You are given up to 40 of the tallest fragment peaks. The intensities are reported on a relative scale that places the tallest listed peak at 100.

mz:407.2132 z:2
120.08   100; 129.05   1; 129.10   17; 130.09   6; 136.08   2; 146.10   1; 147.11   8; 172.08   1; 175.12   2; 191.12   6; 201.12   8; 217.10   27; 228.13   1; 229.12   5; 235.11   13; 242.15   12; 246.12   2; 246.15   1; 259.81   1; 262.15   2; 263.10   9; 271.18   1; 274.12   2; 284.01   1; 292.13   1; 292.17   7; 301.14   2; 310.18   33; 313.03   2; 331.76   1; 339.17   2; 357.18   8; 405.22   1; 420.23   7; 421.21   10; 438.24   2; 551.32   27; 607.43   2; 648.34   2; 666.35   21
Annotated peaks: 147.11 is y1; 310.18 is y2; 438.24 is y3; 551.32 is y4; 666.35 is y5; 263.10 is b2; 129.10 is y1-H2O; 130.09 is y1-NH3; 292.17 is y2-H2O; 420.23 is y3-H2O; 421.21 is y3-NH3; 648.34 is y5-H2O; 235.11 is a2; 201.12 is int DL-CO; 229.12 is int DL; 242.15 is int LQ; 292.13 is int QY; 357.18 is int DLQ; 405.22 is int LQY; 120.08 is imm F; 136.08 is imm Y
Proposed peptide: FDLQYK
Probability: 99%
Modifications: none
Monoisotopic mass: 812.4069 Da
Intensity explained: 83%
Backbone bonds with an ion: 5 of 5
Measured neutral mass: 812.412 Da

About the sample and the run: The material is from Homo sapiens. For digestion, trypsin was used. Fragmentation by HCD.